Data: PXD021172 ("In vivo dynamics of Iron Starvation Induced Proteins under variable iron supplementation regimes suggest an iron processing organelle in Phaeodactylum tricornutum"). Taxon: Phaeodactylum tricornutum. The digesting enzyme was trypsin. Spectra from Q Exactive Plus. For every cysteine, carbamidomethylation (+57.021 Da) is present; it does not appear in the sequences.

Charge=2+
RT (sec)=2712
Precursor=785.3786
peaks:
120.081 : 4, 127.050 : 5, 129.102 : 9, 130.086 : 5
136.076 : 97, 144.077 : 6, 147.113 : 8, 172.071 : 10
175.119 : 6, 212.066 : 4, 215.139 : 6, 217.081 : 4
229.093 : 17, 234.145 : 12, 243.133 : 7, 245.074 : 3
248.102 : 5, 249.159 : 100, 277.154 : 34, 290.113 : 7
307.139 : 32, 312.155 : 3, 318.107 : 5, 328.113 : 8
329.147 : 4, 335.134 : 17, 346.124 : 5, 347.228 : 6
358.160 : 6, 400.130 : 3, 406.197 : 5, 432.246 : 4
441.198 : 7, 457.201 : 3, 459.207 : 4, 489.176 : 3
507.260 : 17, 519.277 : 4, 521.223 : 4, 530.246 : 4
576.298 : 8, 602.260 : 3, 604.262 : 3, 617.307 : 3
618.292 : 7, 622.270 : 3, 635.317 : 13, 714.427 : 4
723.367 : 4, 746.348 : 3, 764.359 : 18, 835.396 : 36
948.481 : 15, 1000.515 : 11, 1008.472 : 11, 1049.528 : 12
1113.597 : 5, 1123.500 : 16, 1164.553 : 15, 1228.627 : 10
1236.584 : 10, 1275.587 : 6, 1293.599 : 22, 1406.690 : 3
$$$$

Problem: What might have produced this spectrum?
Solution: YLEDTLAEQCLSK (0.99)

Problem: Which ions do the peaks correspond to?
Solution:
129.102,y1-18
130.086,y1-17
136.076,immonium Y
147.113,y1
215.139,int. TL
217.081,int. DT
234.145,y2
243.133,int. LE
245.074,int. ED
249.159,a2
277.154,b2
328.113,int. EDT-18
329.147,int. AEQ
346.124,int. EDT
347.228,y3
358.160,int. LED
406.197,b3
459.207,int. LEDT
489.176,int. AEQC
507.260,y4
521.223,b4
604.262,b5-18
617.307,y5-18
618.292,y5-17
622.270,b5
635.317,y5
746.348,y6-18
764.359,y6
835.396,y7
948.481,y8
1049.528,y9
1164.553,y10
1275.587,y11-18
1293.599,y11
1406.690,y12
Probably co-isolated: NNIDLGNDVQALQR [z=2] - y1 175.119, b2 229.093, b4 457.201, y6 714.427, y9 1000.515, y10 1113.597, y11 1228.627